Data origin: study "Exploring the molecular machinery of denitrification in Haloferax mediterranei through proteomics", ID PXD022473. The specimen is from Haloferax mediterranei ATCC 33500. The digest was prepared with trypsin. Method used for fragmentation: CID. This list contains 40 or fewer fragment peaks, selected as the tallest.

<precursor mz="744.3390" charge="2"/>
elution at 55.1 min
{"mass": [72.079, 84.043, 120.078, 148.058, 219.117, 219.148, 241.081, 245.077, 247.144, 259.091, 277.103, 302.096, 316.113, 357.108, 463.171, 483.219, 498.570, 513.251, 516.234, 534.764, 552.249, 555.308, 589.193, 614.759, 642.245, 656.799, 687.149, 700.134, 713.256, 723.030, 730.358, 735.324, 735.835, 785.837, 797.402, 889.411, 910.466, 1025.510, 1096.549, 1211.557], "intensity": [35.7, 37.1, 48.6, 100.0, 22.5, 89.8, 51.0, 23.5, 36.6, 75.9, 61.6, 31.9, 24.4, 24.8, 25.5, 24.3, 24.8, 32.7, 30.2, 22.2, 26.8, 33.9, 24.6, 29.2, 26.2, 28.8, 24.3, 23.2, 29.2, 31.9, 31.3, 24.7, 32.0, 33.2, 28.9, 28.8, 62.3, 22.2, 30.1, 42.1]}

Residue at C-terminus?
E = glutamate.

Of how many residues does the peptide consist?
13 residues.

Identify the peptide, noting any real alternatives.
1. VFEGHNILDADEE [very strong, 99%]

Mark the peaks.
y1 148.06
y2 277.10
y4 463.17
b2 247.14
b7 797.40
b8 910.47
b9 1025.51
b9²⁺ 513.25
b10 1096.55
b11 1211.56
y2-H2O 259.09
b5-H2O 552.25
a2 219.15
precursor-H2O²⁺ 735.32
precursor-NH3²⁺ 735.84
DE internal 245.08
ADE internal 316.11
imm(V) 72.08
imm(E-H2O) 84.04
imm(F) 120.08